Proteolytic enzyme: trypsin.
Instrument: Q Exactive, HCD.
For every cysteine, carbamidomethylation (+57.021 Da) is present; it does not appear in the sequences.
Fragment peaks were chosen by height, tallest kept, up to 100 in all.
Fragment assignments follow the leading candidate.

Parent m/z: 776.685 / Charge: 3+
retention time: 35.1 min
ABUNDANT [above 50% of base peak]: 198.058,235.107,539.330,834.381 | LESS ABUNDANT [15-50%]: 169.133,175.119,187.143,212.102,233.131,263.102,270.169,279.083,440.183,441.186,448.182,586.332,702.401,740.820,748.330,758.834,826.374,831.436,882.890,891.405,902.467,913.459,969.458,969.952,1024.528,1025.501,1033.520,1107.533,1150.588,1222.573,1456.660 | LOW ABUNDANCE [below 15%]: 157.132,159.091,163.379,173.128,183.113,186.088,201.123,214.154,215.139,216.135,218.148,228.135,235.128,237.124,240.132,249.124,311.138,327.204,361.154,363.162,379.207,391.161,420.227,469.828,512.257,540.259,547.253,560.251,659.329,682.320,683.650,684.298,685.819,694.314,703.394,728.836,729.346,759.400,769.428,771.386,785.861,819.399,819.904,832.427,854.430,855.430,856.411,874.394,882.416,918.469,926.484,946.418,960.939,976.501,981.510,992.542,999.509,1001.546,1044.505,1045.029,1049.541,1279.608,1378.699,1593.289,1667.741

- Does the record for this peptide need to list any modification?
  No, nothing to report.

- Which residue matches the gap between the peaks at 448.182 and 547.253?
  The difference is 99.071, which corresponds to valine (V), residue mass 99.068.

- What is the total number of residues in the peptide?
  The peptide is 21 residues long.

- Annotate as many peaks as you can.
  175.119 (y1); 379.207 (y3); 913.459 (y8); 1107.533 (y10); 1222.573 (y11); 1456.660 (y13); 728.836 (y13(2+)); 785.861 (y14(2+)); 1667.741 (y15); 834.381 (y15(2+)); 891.405 (y16(2+)); 969.458 (y18(2+)); 263.102 (b2); 391.161 (b3); 448.182 (b4); 547.253 (b5); 882.890 (y16-NH3(2+)); 960.939 (y18-NH3(2+)); 235.107 (a2); 363.162 (a3); 969.952 (y18(2+) iso1)

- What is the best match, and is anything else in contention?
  {"DFQGVNPNSFDGHGNYSIGFR": "99%"}

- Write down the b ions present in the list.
  b2, b3, b4 and b5.

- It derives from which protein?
  Large ribosomal subunit protein uL5c (LOC104230889, A0A1U7WU21, Nicotiana sylvestris), residues 172 to 192 (other genes whose proteins hold it: 1).

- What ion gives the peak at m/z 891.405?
  For m/z 891.405, the assignment is y16(2+): the last 16 residues (NPNSFDGHGNYSIGFR), charge 2+.